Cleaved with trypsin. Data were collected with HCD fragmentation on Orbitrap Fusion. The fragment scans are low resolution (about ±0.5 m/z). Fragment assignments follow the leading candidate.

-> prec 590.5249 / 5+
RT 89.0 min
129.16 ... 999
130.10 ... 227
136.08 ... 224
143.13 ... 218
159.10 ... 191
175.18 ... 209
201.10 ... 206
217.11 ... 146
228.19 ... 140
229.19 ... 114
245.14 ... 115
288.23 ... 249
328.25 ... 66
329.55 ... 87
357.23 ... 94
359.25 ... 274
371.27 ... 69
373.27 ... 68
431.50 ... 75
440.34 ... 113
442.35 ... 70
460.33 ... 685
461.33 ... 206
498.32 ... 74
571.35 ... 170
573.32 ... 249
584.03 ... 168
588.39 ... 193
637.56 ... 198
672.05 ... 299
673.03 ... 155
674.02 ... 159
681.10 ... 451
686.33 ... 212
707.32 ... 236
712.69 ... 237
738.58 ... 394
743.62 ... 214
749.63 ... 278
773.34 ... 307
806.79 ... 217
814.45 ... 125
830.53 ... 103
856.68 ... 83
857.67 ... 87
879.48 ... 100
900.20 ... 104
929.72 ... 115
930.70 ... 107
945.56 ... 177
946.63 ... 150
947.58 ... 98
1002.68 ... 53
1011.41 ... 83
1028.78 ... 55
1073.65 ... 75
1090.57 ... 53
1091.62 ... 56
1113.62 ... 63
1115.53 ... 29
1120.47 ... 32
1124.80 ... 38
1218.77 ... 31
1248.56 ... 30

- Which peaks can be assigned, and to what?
  immonium Y	136.08
y1	175.18
b2	228.19
y2	288.23
b3	357.23
y3	359.25
y4-H2O	442.35
y4	460.33
y4 isotope	461.33
y5-NH3	571.35
b5	573.32
y5	588.39
y11²⁺	637.56
y12-H2O²⁺	672.05
b11²⁺	674.02
y12²⁺	681.10
b6	686.33
b18³⁺	707.32
y18³⁺	712.69
b12²⁺	738.58
b7	814.45
y7	830.53
b16-H2O²⁺	929.72
y8	945.56
b17²⁺	1002.68
y9	1073.65
b9	1090.57
b19-H2O²⁺	1115.53
b19²⁺	1124.80
b10	1218.77

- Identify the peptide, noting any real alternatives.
  VKESEIQYLKQEISSLKDELQTALR
Match probability: 99%
Lower-ranked matches: none

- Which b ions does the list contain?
  b2, b3, b5, b6, b7, b9, b10, b11, b12, b17, b18 and b19.

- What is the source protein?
  Myosin phosphatase Rho-interacting protein (Mprip, P97434), residues 907 to 931.

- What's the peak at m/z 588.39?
  m/z 588.39 is due to y5, that is, the last 5 residues (QTALR), charge 1+.

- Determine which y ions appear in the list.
  y1, y2, y3, y4, y5, y7, y8, y9, y11, y12 and y18.